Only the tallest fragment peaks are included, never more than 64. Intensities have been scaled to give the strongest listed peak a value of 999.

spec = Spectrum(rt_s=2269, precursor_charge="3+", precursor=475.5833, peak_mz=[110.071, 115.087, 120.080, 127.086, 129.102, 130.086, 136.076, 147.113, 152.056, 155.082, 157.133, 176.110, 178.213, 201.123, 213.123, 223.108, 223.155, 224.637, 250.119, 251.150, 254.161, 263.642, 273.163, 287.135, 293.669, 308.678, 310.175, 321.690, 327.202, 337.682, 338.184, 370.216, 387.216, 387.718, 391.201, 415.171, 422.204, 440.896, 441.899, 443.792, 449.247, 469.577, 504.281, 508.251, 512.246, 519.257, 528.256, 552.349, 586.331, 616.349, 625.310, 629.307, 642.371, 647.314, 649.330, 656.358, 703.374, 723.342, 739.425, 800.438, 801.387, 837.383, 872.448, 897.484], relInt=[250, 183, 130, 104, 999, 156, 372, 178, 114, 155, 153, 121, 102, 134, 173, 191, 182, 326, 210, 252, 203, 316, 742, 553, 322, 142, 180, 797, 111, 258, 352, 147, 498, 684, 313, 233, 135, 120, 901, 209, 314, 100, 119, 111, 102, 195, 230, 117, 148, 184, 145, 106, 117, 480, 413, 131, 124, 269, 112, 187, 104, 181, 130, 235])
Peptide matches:
1. NYHLPPSPKPM(+15.99)K 0.99
Molecular formula: C65H101N17O17S
Calculated mass: 1423.7282 Da
Share of listed intensity explained: 29%
Cleavages seen: 7 of 11
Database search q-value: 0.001
Precursor neutral mass: 1423.728 Da
Order taken from the database: N1-H3, P8-K9, P10-M11
Interpreted peaks: 110.071: imm. H; 129.102: y1-H2O; 130.086: y1-NH3; 136.076: imm. Y; 147.113: y1; 250.119: a2; 308.678: y5^2; 327.202: y3-CH4SO; 391.201: y3; 415.171: b3; 449.247: y8^2; 469.577: p-H2O^3; 528.256: b4; 552.349: y5-CH4SO; 616.349: y5; 625.310: b5; 703.374: y6; 800.438: y7; 897.484: y8

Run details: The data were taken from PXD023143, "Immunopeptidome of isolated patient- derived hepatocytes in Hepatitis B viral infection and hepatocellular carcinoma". Sample: Homo sapiens. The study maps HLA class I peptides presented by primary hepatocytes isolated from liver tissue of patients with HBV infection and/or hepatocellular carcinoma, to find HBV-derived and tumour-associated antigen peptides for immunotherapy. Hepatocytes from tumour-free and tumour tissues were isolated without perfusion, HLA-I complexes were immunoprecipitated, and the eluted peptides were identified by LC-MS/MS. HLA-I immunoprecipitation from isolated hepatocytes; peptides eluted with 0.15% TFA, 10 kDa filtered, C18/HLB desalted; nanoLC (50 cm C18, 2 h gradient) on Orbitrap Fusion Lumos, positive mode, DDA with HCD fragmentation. Sample details: extract: HLA-I bound peptides (immunoprecipitation). No protease was used to prepare these peptides. The mass spectrometer used was Orbitrap Fusion Lumos, with HCD as the fragmentation method.